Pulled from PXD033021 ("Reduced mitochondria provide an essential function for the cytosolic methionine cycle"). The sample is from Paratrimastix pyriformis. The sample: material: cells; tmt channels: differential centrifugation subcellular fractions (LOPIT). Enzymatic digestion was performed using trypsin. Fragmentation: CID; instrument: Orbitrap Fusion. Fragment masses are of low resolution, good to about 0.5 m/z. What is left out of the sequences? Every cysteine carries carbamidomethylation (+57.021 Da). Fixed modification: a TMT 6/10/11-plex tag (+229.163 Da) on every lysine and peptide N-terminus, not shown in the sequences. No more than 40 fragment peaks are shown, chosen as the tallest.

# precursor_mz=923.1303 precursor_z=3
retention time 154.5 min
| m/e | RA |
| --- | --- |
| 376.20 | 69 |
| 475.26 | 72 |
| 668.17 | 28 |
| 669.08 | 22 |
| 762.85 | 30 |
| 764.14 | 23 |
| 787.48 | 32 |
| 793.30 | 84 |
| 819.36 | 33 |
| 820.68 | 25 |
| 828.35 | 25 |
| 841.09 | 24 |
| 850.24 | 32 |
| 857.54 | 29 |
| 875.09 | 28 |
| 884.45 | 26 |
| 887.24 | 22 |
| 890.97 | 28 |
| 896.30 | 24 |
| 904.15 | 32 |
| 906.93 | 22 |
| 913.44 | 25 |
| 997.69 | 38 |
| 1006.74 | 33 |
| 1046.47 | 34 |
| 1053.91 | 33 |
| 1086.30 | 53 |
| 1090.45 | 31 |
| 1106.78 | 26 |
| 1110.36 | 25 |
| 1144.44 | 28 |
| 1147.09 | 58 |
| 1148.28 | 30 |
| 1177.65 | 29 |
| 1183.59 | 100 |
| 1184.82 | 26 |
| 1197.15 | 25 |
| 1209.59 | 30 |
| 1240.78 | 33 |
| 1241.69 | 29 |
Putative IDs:
1. LEEPADLWGPSCDSMDFIVK 90%
PTMs: only the fixed ones
Molecular formula: C118[13C]8H193N25[15N]2O38S2
Precursor mass error: +1.5 ppm
Cleavages seen: 6 of 19
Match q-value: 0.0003
Fragment assignments: 376.20 -> y1, 475.26 -> y2, 793.30 -> y12++ or b12++, 850.24 -> b13++ or y5, 884.45 -> b6, 997.69 -> b7, 1090.45 -> b17++, 1147.09 -> b18++, 1183.59 -> y8 or b8, 1240.78 -> b9, 1241.69 -> b9 isotope